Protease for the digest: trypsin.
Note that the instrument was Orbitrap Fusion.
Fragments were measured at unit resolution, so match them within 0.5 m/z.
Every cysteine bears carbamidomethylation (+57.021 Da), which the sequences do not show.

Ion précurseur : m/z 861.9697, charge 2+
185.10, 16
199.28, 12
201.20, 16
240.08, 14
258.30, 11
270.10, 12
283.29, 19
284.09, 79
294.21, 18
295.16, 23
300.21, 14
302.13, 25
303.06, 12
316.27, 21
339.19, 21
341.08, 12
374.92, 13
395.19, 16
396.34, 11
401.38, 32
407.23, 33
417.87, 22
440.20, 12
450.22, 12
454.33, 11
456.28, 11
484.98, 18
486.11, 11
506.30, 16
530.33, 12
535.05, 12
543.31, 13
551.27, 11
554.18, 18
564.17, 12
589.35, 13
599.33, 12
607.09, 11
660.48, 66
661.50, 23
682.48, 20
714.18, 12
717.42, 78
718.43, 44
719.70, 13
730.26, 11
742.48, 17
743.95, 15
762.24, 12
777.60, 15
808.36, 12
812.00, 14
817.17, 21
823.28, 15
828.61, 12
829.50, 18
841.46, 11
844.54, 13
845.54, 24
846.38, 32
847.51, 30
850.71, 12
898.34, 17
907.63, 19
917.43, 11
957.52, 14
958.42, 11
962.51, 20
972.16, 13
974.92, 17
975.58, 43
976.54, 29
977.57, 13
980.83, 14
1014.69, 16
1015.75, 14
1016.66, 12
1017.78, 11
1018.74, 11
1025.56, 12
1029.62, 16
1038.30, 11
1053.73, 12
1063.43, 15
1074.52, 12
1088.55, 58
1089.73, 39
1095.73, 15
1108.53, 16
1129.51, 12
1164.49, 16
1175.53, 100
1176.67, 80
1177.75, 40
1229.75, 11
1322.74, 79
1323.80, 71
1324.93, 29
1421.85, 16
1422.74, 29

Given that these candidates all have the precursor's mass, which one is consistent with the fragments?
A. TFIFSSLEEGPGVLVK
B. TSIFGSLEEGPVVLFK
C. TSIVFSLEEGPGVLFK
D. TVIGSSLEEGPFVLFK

Best fit: C
Count of matched b and y ions: 1 for A, 6 for B, 14 for C and 6 for D.

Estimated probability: 0.99
Fragment ions:
  294.21 y2
  407.23 y3
  506.30 y4
  660.48 y6
  717.42 y7
  846.38 y8
  975.58 y9
  1088.55 y10
  1175.53 y11
  1322.74 y12
  1421.85 y13
  302.13 b3
  401.38 b4
  1063.43 b10
  957.52 y9-H2O
  284.09 b3-H2O
  530.33 b5-H2O
  730.26 b7-H2O
  661.50 y6 13C
  718.43 y7 13C
  958.42 y9-H2O 13C
  976.54 y9 13C
  1089.73 y10 13C
  1176.67 y11 13C
  1323.80 y12 13C